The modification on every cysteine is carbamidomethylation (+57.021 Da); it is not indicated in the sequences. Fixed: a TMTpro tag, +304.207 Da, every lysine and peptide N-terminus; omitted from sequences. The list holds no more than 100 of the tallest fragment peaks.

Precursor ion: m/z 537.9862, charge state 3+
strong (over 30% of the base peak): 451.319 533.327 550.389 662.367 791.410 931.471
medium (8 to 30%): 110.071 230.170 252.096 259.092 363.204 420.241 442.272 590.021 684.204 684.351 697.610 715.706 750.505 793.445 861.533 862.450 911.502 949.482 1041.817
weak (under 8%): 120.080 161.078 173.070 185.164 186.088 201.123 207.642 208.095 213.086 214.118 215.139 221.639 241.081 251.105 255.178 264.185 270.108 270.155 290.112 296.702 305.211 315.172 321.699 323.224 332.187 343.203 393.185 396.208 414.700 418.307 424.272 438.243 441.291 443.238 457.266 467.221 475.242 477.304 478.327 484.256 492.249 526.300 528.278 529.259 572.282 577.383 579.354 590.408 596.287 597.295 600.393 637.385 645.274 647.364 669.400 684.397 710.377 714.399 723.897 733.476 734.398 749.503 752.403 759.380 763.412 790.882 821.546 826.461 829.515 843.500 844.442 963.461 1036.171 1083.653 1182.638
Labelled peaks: int SL at 201.123, int EE-H2O at 241.081, int EE at 259.092, b1 at 420.241, y1 at 451.319, b2 at 533.327, y2 at 550.389, b3 at 662.367, y4-NH3 at 733.476, y4 at 750.505, a4 at 763.412, b4 at 791.410, y5 at 821.546, b5-H2O at 844.442, b5 at 862.450, b6-H2O at 931.471, b6 at 949.482
Hits:
* DIEEASLVK | 99%
Modifications: only the fixed ones | Theoretical neutral mass: 1610.9376 Da | Source protein: Neurofilament medium polypeptide (NEFM, P07197) | Protein's organism: Homo sapiens | Residues the ladder does not order: none

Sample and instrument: Species sampled: Homo sapiens. Sample conditions: run type: fraction series; material: spinal cord tissue; extract: high-pH reversed-phase peptide fraction; fraction: 86. Protease: trypsin. Measured on Orbitrap Astral (HCD).